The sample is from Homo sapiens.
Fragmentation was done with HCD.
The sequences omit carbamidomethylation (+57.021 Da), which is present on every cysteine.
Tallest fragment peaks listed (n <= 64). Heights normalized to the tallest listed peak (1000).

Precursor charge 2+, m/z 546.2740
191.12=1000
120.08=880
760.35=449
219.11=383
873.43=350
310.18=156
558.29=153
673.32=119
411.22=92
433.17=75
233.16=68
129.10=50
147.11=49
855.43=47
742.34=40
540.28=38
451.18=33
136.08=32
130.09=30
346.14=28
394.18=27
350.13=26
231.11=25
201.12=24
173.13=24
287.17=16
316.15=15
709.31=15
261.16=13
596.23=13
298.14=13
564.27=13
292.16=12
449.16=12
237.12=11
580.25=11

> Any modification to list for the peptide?
No.

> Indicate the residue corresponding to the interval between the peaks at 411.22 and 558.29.
The difference is 147.07, which corresponds to phenylalanine (F), residue mass 147.07.

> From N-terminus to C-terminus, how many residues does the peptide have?
Number of residues: 9.

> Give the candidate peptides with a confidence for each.
1. AFLSDFTYK (confidence 0.99)

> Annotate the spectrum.
120.08 -> immonium F | 129.10 -> y_1-H2O | 130.09 -> y_1-NH3 | 136.08 -> immonium Y | 147.11 -> y_1 | 173.13 -> internal LS-CO | 191.12 -> a_2 | 201.12 -> internal LS | 219.11 -> b_2 | 233.16 -> internal FL-CO | 261.16 -> internal FL | 292.16 -> y_2-H2O | 298.14 -> internal LSD-H2O | 310.18 -> y_2 | 316.15 -> internal LSD | 350.13 -> internal SDF | 411.22 -> y_3 | 451.18 -> internal SDFT | 540.28 -> y_4-H2O | 558.29 -> y_4 | 673.32 -> y_5 | 742.34 -> y_6-H2O | 760.35 -> y_6 | 855.43 -> y_7-H2O | 873.43 -> y_7